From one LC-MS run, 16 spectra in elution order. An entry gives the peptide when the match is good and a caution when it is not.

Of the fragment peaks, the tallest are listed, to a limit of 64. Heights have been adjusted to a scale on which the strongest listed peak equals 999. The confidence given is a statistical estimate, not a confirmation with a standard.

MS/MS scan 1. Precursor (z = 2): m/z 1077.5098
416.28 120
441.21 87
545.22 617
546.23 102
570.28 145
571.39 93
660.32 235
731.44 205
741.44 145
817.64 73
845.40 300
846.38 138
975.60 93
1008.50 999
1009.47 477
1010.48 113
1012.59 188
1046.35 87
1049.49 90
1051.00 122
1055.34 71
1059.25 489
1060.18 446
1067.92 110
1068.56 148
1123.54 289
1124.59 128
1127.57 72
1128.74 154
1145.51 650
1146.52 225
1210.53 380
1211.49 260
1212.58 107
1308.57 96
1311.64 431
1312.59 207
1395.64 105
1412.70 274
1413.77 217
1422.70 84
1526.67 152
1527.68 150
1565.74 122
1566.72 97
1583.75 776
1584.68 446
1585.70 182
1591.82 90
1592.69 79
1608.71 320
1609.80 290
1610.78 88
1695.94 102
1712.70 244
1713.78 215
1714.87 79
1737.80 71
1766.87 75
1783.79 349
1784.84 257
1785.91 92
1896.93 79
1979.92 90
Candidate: KGAIAEGNTTSDYNADEIQR as its M+1 isotope (confidence 0.99)
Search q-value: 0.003
Stretches of unproven order: K1-A3, I18-R20
Labelled peaks: [(416.28, "y3"), (441.21, "b5"), (545.22, "y4"), (546.23, "y4 13C"), (570.28, "b6"), (660.32, "y5"), (731.44, "y6"), (741.44, "b8"), (845.40, "y7"), (846.38, "y7 13C"), (975.60, "y18-H2O²⁺"), (1008.50, "y8"), (1009.47, "y8 13C"), (1012.59, "b11-H2O"), (1067.92, "p-H2O²⁺"), (1123.54, "y9"), (1124.59, "y9 13C"), (1127.57, "b12-H2O"), (1145.51, "b12"), (1146.52, "b12 13C"), (1210.53, "y10"), (1211.49, "y10 13C"), (1308.57, "b13"), (1311.64, "y11"), (1312.59, "y11 13C"), (1395.64, "y12-NH3"), (1412.70, "y12"), (1413.77, "y12 13C"), (1422.70, "b14"), (1526.67, "y13"), (1527.68, "y13 13C"), (1565.74, "y14-H2O"), (1583.75, "y14"), (1584.68, "y14 13C"), (1608.71, "b16"), (1609.80, "b16 13C"), (1712.70, "y15"), (1713.78, "y15 13C"), (1737.80, "b17"), (1766.87, "y16-NH3"), (1783.79, "y16"), (1784.84, "y16 13C"), (1896.93, "y17")]

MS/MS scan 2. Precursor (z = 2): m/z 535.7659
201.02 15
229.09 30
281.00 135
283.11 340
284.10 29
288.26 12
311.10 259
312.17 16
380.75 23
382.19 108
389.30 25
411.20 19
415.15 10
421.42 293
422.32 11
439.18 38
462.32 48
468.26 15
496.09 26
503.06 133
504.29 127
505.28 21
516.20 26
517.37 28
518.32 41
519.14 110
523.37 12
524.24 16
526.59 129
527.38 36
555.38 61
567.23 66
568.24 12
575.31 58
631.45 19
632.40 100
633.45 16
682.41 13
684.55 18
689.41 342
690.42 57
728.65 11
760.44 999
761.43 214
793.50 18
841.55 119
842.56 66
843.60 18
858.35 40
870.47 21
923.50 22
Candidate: FYAGGAN[+0.9840]TIR (confidence 0.98)
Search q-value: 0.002
Stretches of unproven order: I9-R10
Labelled peaks: [(283.11, "a2"), (288.26, "y2"), (311.10, "b2"), (380.75, "y8²⁺"), (382.19, "b3"), (389.30, "y3"), (439.18, "b4"), (462.32, "y9²⁺"), (496.09, "b5"), (504.29, "y4"), (505.28, "y4 13C"), (526.59, "p-H2O²⁺"), (567.23, "b6"), (568.24, "b6 13C"), (575.31, "y5"), (632.40, "y6"), (633.45, "y6 13C"), (689.41, "y7"), (690.42, "y7 13C"), (760.44, "y8"), (761.43, "y8 13C"), (923.50, "y9")]

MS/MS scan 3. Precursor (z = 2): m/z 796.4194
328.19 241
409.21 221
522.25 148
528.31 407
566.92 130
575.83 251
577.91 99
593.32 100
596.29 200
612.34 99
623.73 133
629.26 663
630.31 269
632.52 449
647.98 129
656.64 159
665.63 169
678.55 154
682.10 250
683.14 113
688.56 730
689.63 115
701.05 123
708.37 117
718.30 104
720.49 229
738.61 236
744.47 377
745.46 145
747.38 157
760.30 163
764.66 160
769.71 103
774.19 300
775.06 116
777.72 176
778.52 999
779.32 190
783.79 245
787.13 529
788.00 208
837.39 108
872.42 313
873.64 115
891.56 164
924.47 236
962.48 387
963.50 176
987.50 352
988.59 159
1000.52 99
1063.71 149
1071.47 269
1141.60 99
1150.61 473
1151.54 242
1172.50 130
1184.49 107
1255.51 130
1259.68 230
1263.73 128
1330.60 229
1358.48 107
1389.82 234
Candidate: DLVIYDKDTPQQR as its M+1 isotope (confidence 0.90)
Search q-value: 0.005
Stretches of unproven order: P10-R13
Labelled peaks: [(328.19, "b3"), (528.31, "y4"), (575.83, "y9²⁺"), (612.34, "y5-NH3"), (629.26, "y5"), (630.31, "y5 13C"), (632.52, "y10²⁺"), (682.10, "y11²⁺"), (738.61, "y12²⁺"), (744.47, "y6"), (745.46, "y6 13C"), (787.13, "p-H2O²⁺"), (872.42, "y7"), (962.48, "b8"), (963.50, "b8 13C"), (987.50, "y8"), (988.59, "y8 13C"), (1150.61, "y9"), (1151.54, "y9 13C"), (1263.73, "y10")]

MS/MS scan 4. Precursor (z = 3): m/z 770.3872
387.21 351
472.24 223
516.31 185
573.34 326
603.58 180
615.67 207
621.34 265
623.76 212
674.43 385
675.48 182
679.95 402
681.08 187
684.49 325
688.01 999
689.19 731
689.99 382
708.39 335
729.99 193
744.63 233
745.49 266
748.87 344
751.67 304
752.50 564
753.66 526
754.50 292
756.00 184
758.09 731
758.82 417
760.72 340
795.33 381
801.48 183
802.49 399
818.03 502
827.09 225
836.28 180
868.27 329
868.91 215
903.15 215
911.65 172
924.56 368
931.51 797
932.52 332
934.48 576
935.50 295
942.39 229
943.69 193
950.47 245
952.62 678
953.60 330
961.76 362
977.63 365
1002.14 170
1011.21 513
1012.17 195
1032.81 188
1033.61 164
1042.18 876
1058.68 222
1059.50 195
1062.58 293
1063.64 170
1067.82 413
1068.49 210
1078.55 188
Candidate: RFVASQMNPAQM[+15.9949]EQTSVVIR as its M+1 isotope (confidence 0.80); else RFVASQM[+15.9949]NPAQMEQTSVVIR as its M+1 isotope (confidence 0.10)
Same sequence; the site is what is uncertain.
Labelled peaks (first sequence): [(387.21, "y3"), (516.31, "b9²⁺"), (573.34, "y5"), (615.67, "b11²⁺"), (674.43, "y6"), (675.48, "y6 13C"), (688.01, "y12²⁺"), (802.49, "y7"), (818.03, "b14²⁺"), (868.27, "b15²⁺"), (903.15, "b16-H2O²⁺"), (931.51, "y8"), (932.52, "y8 13C"), (934.48, "b8"), (935.50, "b8 13C"), (961.76, "b17²⁺"), (1002.14, "b18-H2O²⁺"), (1011.21, "b18²⁺"), (1058.68, "b19-H2O²⁺"), (1067.82, "b19²⁺"), (1078.55, "y9")]

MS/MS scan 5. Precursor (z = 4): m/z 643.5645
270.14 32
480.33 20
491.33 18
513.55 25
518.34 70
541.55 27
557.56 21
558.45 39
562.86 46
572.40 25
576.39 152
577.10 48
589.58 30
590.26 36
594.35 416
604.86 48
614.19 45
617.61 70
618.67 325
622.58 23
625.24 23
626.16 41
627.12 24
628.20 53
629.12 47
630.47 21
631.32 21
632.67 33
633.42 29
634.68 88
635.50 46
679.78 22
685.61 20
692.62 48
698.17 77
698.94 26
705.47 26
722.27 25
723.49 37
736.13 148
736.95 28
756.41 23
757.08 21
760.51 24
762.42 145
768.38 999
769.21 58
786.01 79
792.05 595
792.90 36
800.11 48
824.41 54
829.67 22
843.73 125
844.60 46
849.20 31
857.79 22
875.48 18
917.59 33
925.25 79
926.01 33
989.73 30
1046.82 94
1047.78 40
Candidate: TPAPINQYSQSEHN[+0.9840]KDLETLER (confidence 0.75); else TPAPINQYSQ[+0.9840]SEHNKDLETLER (confidence 0.10); else TPAPIN[+0.9840]QYSQSEHNKDLETLER (confidence 0.05)
Same sequence; the site is what is uncertain.
Labelled peaks (first sequence): [(270.14, "b3"), (480.33, "b5"), (518.34, "y4"), (576.39, "b6-H2O"), (594.35, "b6 or b11²⁺"), (722.27, "b7"), (736.13, "y18³⁺ or y12²⁺"), (760.51, "y6"), (762.42, "y19-H2O³⁺ or y19-NH3³⁺"), (768.38, "y19³⁺"), (792.05, "y20³⁺"), (843.73, "y14²⁺"), (875.48, "y7"), (1046.82, "y17²⁺")]

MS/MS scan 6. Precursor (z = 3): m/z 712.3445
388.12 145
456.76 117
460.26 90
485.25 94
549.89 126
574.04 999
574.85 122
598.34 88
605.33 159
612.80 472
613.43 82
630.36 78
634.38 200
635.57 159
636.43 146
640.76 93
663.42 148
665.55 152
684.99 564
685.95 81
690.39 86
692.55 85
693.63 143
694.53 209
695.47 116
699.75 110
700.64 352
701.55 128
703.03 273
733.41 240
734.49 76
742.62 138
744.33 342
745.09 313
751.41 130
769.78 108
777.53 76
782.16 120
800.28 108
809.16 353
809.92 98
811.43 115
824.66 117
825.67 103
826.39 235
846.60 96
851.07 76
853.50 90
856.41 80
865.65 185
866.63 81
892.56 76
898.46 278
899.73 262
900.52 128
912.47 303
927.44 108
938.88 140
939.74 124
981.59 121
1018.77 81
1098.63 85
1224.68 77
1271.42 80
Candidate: Q[+0.9840]EM[+15.9949]IESAHC[+71.0371]GDIVAFVGLK (confidence 0.85); else QEM[+15.9949]IESAHC[+71.0371]GDIVAFVGLK as its M+1 isotope (confidence 0.05)
A deamidated peptide is hard to tell from a heavier isotope of the unmodified one.
Stretches of unproven order: Q1-M3, H8-C9, G10-D11, A14-K19
Labelled peaks (first sequence): [(388.12, "b3-H2O"), (630.36, "b5-H2O"), (634.38, "y6"), (665.55, "y12²⁺"), (700.64, "y13²⁺"), (733.41, "y7"), (734.49, "y7 13C"), (744.33, "y14²⁺"), (751.41, "b13²⁺"), (809.16, "y15²⁺"), (846.60, "y8"), (856.41, "y16-H2O²⁺"), (865.65, "y16²⁺"), (938.88, "y17²⁺ or b17²⁺"), (1018.77, "y10"), (1271.42, "b11-H2O")]

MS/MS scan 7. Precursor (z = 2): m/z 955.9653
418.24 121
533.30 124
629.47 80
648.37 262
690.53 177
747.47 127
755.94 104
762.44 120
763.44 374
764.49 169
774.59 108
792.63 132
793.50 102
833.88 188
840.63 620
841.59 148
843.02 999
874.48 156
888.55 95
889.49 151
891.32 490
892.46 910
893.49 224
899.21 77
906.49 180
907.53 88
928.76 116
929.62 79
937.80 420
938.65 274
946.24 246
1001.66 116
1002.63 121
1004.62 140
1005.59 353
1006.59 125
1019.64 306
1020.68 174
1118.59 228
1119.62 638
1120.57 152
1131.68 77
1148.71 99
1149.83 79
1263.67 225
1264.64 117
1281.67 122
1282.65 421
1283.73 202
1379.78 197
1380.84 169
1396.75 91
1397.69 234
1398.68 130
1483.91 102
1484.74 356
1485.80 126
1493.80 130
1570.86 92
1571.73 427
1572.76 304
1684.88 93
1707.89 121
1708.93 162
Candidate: LLLSSDYNIEDN[+0.9840]DTLGK (confidence 0.98)
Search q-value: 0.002
Stretches of unproven order: T14-L15, G16-K17
Labelled peaks: [(418.24, "y4"), (533.30, "y5"), (629.47, "b6"), (648.37, "y6"), (690.53, "y12-H2O²⁺"), (763.44, "y7"), (774.59, "b7-H2O"), (843.02, "y15²⁺"), (874.48, "y8-H2O"), (888.55, "b8-H2O"), (889.49, "b8-NH3"), (892.46, "y8"), (893.49, "y8 13C"), (906.49, "b8"), (907.53, "b8 13C"), (1001.66, "b9-H2O"), (1002.63, "b9-NH3"), (1005.59, "y9"), (1006.59, "y9 13C"), (1019.64, "b9"), (1020.68, "b9 13C"), (1119.62, "y10"), (1120.57, "y10 13C"), (1131.68, "b10-NH3"), (1148.71, "b10"), (1149.83, "b10 13C"), (1263.67, "b11"), (1282.65, "y11"), (1283.73, "y11 13C"), (1397.69, "y12"), (1398.68, "y12 13C"), (1484.74, "y13"), (1485.80, "y13 13C"), (1493.80, "b13"), (1571.73, "y14"), (1572.76, "y14 13C"), (1684.88, "y15"), (1707.89, "b15")]

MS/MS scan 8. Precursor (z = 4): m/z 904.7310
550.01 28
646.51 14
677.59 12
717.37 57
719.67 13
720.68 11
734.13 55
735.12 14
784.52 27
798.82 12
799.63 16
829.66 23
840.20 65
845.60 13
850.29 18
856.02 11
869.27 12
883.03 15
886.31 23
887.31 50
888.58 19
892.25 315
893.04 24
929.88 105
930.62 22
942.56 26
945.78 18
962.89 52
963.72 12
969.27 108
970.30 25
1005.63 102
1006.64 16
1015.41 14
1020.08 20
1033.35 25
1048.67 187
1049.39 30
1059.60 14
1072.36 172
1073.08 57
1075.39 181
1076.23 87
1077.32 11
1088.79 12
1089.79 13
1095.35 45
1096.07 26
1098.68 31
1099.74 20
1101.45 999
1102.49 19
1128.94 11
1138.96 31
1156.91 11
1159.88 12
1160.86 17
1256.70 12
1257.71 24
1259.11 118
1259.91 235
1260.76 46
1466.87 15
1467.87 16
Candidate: SGGISAEQVIRPTGIPDPEILVKPTNGQVEDLER as its M+1 isotope (confidence 0.98)
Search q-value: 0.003
Stretches of unproven order: S1-S5, Q8-V9, P12-I15, P16-D17, P18-K23, P24-R34
Labelled peaks: [(550.01, "b11²⁺"), (717.37, "y19³⁺"), (892.25, "y24³⁺"), (929.88, "y25³⁺"), (942.56, "b10"), (969.27, "y17²⁺"), (1005.63, "y27³⁺"), (1048.67, "y28³⁺"), (1072.36, "y29³⁺"), (1075.39, "y19²⁺"), (1098.68, "b11"), (1099.74, "b11 13C"), (1257.71, "y11"), (1259.11, "y23²⁺")]

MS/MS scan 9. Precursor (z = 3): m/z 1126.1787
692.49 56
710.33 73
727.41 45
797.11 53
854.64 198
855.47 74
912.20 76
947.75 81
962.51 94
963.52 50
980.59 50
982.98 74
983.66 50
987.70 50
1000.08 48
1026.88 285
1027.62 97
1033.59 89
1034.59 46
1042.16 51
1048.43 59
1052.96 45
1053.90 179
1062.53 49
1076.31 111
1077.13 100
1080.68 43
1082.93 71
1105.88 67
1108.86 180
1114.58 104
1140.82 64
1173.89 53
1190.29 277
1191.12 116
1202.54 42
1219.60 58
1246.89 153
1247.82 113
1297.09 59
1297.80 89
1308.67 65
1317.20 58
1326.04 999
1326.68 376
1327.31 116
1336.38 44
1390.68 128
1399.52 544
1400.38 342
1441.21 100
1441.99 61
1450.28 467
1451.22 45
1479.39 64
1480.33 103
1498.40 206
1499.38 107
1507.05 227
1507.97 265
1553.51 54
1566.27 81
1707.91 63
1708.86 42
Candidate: GGSYNTFGTLVEVSAAN[+0.9840]DKSSAWASGEYYDTK (confidence 0.90)
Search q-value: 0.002
Stretches of unproven order: G1-Y4, N5-T6, K19-A22, S25-Y29, D30-K32
Labelled peaks: [(710.33, "b7-NH3"), (727.41, "b7"), (797.11, "y14²⁺"), (854.64, "y15²⁺"), (912.20, "y16²⁺"), (947.75, "y17²⁺"), (962.51, "y8"), (963.52, "y8 13C"), (980.59, "b10-H2O"), (982.98, "y18²⁺"), (1026.88, "y19²⁺"), (1033.59, "y9"), (1034.59, "y9 13C"), (1076.31, "y20²⁺"), (1140.82, "y21²⁺"), (1190.29, "y22²⁺"), (1202.54, "y10-NH3"), (1219.60, "y10"), (1246.89, "y23²⁺"), (1297.09, "y24²⁺"), (1308.67, "b13-NH3"), (1326.04, "y25²⁺"), (1399.52, "y26²⁺"), (1507.05, "y28²⁺"), (1507.97, "b29²⁺"), (1707.91, "y15"), (1708.86, "y15 13C")]

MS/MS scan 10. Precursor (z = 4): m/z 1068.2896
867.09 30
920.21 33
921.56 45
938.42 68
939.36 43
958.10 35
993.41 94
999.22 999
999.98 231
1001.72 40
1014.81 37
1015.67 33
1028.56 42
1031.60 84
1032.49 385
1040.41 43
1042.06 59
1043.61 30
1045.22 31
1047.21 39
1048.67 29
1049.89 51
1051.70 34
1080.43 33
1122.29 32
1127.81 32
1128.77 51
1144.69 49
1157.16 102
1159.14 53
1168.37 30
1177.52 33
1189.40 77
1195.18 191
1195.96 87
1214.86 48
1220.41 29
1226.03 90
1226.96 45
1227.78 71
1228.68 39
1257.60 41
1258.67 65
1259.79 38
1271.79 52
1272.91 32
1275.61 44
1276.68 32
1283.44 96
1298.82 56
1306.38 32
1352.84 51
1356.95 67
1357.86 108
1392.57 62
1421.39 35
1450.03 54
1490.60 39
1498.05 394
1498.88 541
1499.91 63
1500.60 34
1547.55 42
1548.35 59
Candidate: TLNEMVNSC[+71.0371]IVPNAFDYQGLLSQNLEHIVHLESTAGLK as its M+1 isotope (confidence 0.75)
Labelled peaks: [(999.22, "y27³⁺"), (1226.03, "y22²⁺"), (1275.61, "b11"), (1276.68, "b11 13C"), (1283.44, "y23²⁺"), (1498.05, "y27²⁺")]

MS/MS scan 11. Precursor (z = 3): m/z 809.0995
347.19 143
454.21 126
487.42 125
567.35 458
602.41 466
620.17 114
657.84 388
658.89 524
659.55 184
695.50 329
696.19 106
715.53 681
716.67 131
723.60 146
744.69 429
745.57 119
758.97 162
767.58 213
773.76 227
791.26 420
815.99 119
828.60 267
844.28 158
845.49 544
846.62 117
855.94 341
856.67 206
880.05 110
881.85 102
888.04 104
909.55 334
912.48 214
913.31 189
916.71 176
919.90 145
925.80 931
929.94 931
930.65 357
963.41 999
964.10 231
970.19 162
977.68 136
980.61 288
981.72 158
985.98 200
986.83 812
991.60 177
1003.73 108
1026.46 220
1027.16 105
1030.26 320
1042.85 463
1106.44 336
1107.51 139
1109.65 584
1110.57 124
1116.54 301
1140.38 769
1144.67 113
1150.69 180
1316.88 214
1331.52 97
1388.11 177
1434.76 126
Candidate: VDPAALN[+0.9840]GGIAEPLDYLLDIQVK (confidence 0.85)
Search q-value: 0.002
Stretches of unproven order: V1-D2, P3-A5, N7-G8, G9-I10, P13-D15, Q21-V22
Labelled peaks: [(454.21, "b5"), (487.42, "y4"), (567.35, "b6"), (602.41, "y5"), (658.89, "y11²⁺"), (715.53, "y6"), (716.67, "y6 13C"), (723.60, "y12²⁺"), (758.97, "y13²⁺"), (828.60, "y7"), (844.28, "y15²⁺"), (855.94, "b17²⁺"), (909.55, "b10"), (912.48, "b18²⁺"), (929.94, "y17²⁺"), (970.19, "b19²⁺"), (977.68, "y18-H2O²⁺"), (980.61, "b11"), (981.72, "b11 13C"), (986.83, "y18²⁺"), (991.60, "y8"), (1026.46, "b20²⁺"), (1106.44, "y21²⁺"), (1109.65, "b12"), (1110.57, "b12 13C"), (1140.38, "b22²⁺"), (1316.88, "y11"), (1434.76, "b15")]

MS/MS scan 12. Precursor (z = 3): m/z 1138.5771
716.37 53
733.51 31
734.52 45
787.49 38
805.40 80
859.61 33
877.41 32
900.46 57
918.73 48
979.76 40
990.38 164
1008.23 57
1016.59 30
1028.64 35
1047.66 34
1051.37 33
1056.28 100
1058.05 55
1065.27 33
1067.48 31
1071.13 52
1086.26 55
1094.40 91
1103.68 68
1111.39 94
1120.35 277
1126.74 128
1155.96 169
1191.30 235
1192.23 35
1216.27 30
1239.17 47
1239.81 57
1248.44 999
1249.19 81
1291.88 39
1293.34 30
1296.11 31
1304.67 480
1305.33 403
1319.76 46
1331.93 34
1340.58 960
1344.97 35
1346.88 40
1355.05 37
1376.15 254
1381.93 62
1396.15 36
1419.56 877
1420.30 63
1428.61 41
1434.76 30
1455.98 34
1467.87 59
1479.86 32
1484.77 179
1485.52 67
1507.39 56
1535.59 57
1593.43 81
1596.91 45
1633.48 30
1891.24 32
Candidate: DLDTMSAALNAAEMGILVLSTVHTVN[+0.9840]AAQTAQR (confidence 0.55); else DLDTMSAALNAAEMGILVLSTVHTVNAAQ[+0.9840]TAQR (confidence 0.10); else DLDTMSAALNAAEMGILVLSTVHTVNAAQTAQ[+0.9840]R (confidence 0.10); else DLDTMSAALNAAEMGILVLSTVHTVNAAQTAQR as its M+1 isotope (confidence 0.10)
A deamidated peptide is hard to tell from a heavier isotope of the unmodified one.
Labelled peaks (first sequence): [(716.37, "b7-H2O"), (734.52, "b7"), (805.40, "b8"), (859.61, "b17²⁺"), (990.38, "y19²⁺"), (1056.28, "y20²⁺"), (1094.40, "y32-H2O³⁺"), (1103.68, "b11"), (1120.35, "y21²⁺"), (1155.96, "y22²⁺"), (1248.44, "y24²⁺"), (1305.33, "y25²⁺"), (1340.58, "y26²⁺"), (1376.15, "y27²⁺"), (1419.56, "y28²⁺"), (1434.76, "b14"), (1484.77, "y14"), (1485.52, "y29²⁺"), (1593.43, "y31²⁺")]

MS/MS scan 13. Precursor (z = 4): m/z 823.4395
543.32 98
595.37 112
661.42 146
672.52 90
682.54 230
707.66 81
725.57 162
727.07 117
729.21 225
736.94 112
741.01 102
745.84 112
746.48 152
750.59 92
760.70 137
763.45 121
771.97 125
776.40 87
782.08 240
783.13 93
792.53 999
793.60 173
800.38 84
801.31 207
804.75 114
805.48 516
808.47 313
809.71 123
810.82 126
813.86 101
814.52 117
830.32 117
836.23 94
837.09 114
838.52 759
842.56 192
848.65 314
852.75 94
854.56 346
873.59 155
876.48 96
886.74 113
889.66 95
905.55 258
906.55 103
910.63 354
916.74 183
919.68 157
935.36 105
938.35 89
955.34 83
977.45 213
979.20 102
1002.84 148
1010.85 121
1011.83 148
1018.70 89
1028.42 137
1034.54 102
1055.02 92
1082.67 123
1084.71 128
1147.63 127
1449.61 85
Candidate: AVLGAETALLEVTLAFATENGIAGTFGEPALSR as its M+1 isotope (confidence 0.60); else AVLGAETALLEVTLAFATEN[+0.9840]GIAGTFGEPALSR (confidence 0.30)
A deamidated peptide is hard to tell from a heavier isotope of the unmodified one.
Labelled peaks (first sequence): [(543.32, "y5"), (672.52, "y6"), (729.21, "y7"), (800.38, "b16²⁺"), (808.47, "b9-H2O"), (836.23, "b17²⁺"), (876.48, "y8"), (886.74, "b18²⁺"), (910.63, "y18-H2O²⁺"), (919.68, "y18²⁺"), (955.34, "y19²⁺"), (977.45, "y9"), (1011.83, "y20²⁺"), (1034.54, "y10")]

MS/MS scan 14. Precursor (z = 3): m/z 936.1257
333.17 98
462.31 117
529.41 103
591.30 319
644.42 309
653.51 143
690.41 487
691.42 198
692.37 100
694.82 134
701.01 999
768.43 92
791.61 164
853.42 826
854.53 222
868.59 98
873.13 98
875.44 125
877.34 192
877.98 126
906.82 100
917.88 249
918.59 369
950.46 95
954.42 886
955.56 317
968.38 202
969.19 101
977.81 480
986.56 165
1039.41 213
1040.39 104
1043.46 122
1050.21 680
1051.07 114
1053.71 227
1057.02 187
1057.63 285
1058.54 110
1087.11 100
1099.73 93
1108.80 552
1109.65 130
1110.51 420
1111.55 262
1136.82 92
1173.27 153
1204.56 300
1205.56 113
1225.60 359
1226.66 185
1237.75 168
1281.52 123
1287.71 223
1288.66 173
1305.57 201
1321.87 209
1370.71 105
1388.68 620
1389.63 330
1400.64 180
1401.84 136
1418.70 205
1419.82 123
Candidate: EAGSTAVQELAFTIYDGITYVEEGIK as its M+2 isotope (confidence 0.90)
Stretches of unproven order: E1-L10, I18-K26
Labelled peaks: [(644.42, "b13-H2O²⁺"), (653.51, "b13²⁺"), (701.01, "b14-H2O²⁺"), (791.61, "b15²⁺"), (868.59, "b17-H2O²⁺"), (877.34, "b17²⁺"), (986.56, "b10"), (1057.02, "b20-H2O²⁺"), (1057.63, "b11"), (1058.54, "b11 13C"), (1108.80, "y10"), (1109.65, "y10 13C"), (1204.56, "b12"), (1205.56, "b12 13C"), (1287.71, "b13-H2O"), (1288.66, "b13-H2O 13C"), (1305.57, "b13"), (1418.70, "b14"), (1419.82, "b14 13C")]

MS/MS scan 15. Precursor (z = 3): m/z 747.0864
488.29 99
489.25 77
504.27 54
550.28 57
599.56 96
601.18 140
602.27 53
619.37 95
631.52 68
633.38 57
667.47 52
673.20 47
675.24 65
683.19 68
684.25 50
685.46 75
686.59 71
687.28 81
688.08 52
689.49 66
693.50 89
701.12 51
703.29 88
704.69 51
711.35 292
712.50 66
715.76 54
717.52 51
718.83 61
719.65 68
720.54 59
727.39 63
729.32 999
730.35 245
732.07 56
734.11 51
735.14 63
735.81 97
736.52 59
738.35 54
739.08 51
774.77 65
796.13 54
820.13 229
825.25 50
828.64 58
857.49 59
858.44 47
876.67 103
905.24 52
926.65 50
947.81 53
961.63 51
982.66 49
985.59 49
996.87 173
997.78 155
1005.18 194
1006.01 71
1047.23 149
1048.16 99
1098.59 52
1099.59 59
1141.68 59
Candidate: VMADVDLLQIVVN[+0.9840]NLIGNAVK (confidence 0.70); else VMADVDLLQIVVNN[+0.9840]LIGNAVK (confidence 0.15)
Same sequence; the site is what is uncertain.
Labelled peaks (first sequence): [(488.29, "y5"), (599.56, "b11²⁺"), (601.18, "y6"), (602.27, "y6 13C"), (820.13, "b15²⁺"), (828.64, "y8"), (857.49, "b8"), (876.67, "b16²⁺"), (985.59, "b9"), (1005.18, "y19²⁺"), (1047.23, "b20²⁺"), (1098.59, "b10"), (1141.68, "y11")]

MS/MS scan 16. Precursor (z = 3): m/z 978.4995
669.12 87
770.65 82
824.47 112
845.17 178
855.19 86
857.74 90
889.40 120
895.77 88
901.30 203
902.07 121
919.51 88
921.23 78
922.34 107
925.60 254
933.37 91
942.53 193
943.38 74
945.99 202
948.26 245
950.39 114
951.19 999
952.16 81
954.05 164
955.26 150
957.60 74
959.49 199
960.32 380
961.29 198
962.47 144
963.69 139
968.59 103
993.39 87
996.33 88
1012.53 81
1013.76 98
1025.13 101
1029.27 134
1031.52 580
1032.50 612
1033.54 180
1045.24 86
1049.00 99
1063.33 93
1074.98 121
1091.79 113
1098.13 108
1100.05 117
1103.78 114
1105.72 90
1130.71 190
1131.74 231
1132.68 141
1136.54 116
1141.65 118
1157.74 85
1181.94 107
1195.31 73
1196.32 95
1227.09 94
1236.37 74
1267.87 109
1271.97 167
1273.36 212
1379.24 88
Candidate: IIELTGVAIDVEDDGSVLVASTDSAASQR as its M+2 isotope (confidence 0.40)
Labelled peaks: [(922.34, "y9"), (954.05, "y19²⁺"), (993.39, "y10"), (1049.00, "b21²⁺"), (1103.78, "y22²⁺"), (1236.37, "b25²⁺"), (1271.97, "b26²⁺"), (1379.24, "b28²⁺")]

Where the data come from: Sample conditions: run type: fraction series; organism: Methanosaeta and Candidatus Velamenicoccus archaeovorus (enrichment culture); material: cells; medium: methanogenic medium with limonene as carbon source; extract: 10 000 S pellet (10kS cells); fraction: gel slice 04. Proteolytic enzyme: trypsin. The measurements used LTQ Orbitrap Velos as the mass spectrometer and CID for fragmentation. The fragment scans are low resolution (about ±0.5 m/z).